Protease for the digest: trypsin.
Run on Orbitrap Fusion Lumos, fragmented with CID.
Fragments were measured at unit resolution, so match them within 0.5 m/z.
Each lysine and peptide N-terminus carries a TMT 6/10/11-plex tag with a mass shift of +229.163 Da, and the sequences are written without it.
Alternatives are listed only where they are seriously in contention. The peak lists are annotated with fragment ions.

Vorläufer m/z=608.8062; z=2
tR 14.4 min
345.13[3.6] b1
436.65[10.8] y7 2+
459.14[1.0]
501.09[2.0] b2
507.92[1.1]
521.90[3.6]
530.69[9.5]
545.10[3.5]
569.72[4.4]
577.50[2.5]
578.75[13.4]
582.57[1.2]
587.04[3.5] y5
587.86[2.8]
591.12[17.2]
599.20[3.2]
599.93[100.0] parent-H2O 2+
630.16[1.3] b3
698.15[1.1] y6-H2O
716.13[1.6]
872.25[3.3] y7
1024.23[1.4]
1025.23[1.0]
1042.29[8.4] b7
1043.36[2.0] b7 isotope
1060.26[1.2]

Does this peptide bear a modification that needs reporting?
None.

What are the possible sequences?
DRESMGHR
Assignment confidence: 98%